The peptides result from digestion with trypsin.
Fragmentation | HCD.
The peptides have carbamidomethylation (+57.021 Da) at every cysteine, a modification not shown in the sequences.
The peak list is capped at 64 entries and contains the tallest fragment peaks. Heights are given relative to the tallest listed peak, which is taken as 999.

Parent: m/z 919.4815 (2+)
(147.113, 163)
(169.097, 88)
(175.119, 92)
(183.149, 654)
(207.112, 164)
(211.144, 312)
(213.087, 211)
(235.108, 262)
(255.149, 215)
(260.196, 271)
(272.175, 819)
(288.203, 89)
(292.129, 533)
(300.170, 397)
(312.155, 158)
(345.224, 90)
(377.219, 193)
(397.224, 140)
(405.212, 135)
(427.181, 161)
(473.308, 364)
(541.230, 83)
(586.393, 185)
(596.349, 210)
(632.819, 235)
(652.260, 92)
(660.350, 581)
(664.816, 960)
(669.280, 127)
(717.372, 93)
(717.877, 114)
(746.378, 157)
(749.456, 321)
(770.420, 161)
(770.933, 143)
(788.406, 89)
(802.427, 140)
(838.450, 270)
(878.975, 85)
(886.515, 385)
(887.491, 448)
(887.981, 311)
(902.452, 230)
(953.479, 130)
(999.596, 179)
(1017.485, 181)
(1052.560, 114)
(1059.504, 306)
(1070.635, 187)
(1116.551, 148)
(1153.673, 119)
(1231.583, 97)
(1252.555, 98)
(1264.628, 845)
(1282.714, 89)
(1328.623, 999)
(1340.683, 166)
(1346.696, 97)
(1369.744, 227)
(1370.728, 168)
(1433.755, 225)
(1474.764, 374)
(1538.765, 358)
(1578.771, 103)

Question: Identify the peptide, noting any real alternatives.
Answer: YAGLSEM(+15.99)ALHYIGGVLK [secure, 99%]

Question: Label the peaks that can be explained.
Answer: 147.11: y_1, 207.11: a_2, 235.11: b_2, 260.20: y_2, 292.13: b_3, 377.22: a_4, 405.21: b_4, 473.31: y_5, 586.39: y_6, 717.37: y_13++, 717.88: y_13++ isotope, 749.46: y_7, 802.43: y_15++, 886.52: y_8, 999.60: y_9, 1070.64: y_10, 1153.67: y_11-CH4SO, 1252.56: b_11, 1282.71: y_12-CH4SO, 1369.74: y_13-CH4SO, 1433.76: y_13, 1578.77: b_15

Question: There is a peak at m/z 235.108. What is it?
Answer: The annotation at m/z 235.108 is b_2, which stands for the first 2 residues (YA), charge 1+.

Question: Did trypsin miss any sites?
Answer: No.

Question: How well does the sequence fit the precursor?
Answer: Against the calculated m/z of 919.4795, the error is +2.2 ppm.

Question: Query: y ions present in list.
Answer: y1, y2, y5, y6, y7, y8, y9, y10, y13 and y15.